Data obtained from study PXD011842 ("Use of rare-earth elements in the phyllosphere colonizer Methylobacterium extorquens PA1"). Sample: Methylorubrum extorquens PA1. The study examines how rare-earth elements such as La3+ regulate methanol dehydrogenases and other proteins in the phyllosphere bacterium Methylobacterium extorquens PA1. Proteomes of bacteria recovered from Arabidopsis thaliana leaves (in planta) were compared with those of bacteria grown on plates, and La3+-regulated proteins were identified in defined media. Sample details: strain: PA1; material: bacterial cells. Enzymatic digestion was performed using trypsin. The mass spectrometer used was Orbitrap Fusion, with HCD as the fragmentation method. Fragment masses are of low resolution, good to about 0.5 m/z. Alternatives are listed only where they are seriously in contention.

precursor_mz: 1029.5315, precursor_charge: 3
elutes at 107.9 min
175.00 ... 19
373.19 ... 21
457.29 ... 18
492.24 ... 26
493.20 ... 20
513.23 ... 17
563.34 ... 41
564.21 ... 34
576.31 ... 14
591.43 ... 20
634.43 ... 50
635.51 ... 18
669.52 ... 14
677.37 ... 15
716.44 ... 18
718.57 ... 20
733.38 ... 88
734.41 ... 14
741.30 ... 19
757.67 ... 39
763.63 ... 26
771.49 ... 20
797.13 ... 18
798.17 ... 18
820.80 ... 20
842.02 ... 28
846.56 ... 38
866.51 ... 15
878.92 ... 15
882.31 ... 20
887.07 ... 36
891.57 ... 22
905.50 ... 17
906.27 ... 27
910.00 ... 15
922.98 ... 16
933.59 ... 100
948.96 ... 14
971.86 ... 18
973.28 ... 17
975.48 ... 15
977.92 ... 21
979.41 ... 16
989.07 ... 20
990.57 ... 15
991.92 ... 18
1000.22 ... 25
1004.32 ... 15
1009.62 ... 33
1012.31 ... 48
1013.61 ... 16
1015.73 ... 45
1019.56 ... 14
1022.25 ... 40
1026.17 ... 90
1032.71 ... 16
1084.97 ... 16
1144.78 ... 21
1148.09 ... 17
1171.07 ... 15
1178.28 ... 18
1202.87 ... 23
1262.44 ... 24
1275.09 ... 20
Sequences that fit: {"GVVVTLDEGRSDPEASLTDLVSLVAAGMER": "90%"}
Modifications: none
Calculated monoisotopic mass: 3085.5601 Da
Error: +4.1 ppm
Explained intensity: 33%
Bond coverage: 9 of 29
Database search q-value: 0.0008
Precursor neutral mass: 3085.573 Da
Peaks accounted for: y1 +R (175.00); y4 +GME (492.24); y5 +A (563.34); y6 +A (634.43); y7 +V (733.38); y8 +L (846.56); y9 +S (933.59); y10 +V (1032.71); b15^2+ (763.63); y7-17 (716.44); y20-18^2+ (1022.25); b10-17 (1009.62); b19^2+ or y28-18^3+ (971.86); y6 isotope (635.51); y7 isotope (734.41)